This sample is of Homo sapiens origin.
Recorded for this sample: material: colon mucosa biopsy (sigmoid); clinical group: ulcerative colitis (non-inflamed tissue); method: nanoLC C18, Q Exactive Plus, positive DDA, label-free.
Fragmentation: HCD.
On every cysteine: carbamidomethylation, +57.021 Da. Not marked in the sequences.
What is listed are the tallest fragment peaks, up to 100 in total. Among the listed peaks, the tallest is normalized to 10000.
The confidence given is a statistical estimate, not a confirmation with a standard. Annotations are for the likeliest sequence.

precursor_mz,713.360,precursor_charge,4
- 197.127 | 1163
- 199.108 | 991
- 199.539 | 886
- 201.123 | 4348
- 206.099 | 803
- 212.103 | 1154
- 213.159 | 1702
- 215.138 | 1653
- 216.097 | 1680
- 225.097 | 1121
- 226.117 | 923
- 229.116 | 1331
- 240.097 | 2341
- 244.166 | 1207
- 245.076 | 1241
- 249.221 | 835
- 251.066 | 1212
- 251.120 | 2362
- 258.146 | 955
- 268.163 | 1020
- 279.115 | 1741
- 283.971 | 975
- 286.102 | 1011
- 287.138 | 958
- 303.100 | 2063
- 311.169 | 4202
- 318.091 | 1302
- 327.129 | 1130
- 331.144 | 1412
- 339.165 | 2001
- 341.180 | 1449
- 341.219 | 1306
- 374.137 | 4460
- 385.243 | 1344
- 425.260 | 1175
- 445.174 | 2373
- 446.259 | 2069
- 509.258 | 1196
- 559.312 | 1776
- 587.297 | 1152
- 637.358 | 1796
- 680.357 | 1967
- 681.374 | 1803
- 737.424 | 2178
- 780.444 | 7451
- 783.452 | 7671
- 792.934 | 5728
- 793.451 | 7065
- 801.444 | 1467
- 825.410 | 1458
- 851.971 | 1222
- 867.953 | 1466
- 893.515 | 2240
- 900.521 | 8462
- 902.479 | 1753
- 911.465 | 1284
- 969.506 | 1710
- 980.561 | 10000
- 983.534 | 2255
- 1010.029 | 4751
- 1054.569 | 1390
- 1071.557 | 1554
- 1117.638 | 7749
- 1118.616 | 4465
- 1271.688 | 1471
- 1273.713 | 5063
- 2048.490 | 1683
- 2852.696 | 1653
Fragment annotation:
m/z 258.146: internal-TVG
m/z 318.091: internal-SDD
m/z 331.144: internal-QAM
m/z 341.219: internal-IVQ
m/z 385.243: b(4)
m/z 425.260: y(3)
m/z 559.312: y(9)++
m/z 587.297: b(6)
m/z 637.358: y(11)++
m/z 681.374: y(5)
m/z 737.424: y(13)++
m/z 780.444: y(6)
m/z 792.934: y(14)-NH3++
m/z 801.444: y(14)++
m/z 893.515: y(7)
m/z 902.479: y(16)++
m/z 980.561: y(8)
m/z 1010.029: y(18)++
m/z 1273.713: y(11)
Plausible peptides: {"VAITSDDESQAMQTVGVHSIVQQLHR with an M+1 precursor": 0.90}
Molecular formula: C119H197N37O42S
Calculated monoisotopic mass: 2848.4138 Da
Protein's organism: Homo sapiens
Stretches of unproven order: V1-T4, S5-D6, D7-E8, S9-Q10, A11-M12, T14-V15, G16-V17, L24-R26